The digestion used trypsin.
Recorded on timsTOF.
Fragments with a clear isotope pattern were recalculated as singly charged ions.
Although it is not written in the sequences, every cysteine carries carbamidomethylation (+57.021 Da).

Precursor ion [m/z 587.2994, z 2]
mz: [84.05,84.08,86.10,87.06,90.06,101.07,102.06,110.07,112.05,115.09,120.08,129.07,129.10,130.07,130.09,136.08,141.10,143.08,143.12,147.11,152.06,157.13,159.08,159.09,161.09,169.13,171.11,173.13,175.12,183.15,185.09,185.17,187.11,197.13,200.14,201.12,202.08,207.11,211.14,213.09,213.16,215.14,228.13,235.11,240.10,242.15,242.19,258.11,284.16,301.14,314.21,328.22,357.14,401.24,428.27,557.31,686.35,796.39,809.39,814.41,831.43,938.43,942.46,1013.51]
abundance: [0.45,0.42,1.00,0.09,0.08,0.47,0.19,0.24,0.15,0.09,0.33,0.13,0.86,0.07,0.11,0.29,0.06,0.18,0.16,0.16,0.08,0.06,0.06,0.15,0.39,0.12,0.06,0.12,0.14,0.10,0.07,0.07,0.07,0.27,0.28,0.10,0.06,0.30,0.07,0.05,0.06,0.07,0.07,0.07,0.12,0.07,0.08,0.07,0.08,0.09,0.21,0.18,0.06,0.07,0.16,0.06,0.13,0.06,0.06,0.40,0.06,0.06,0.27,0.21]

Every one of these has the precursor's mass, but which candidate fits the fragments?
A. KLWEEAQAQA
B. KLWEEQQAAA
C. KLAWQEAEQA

B. Matches among the b and y ions: 5 for A, 9 for B and 2 for C.

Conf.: 0.99
Peak assignments:
m/z 86.10: Imm-L/I
m/z 101.07: Imm-Q
m/z 84.05: Imm-E-H2O
m/z 84.08: Imm-K-NH3
m/z 814.41: b_6
m/z 161.09: y_2
m/z 942.46: b_7
m/z 1013.51: b_8
m/z 102.06: Imm-E
m/z 143.08: y_2-H2O
m/z 428.27: b_3
m/z 159.09: Imm-W
m/z 686.35: b_5
m/z 242.19: b_2
m/z 90.06: y_1
m/z 557.31: b_4
m/z 796.39: b_6-H2O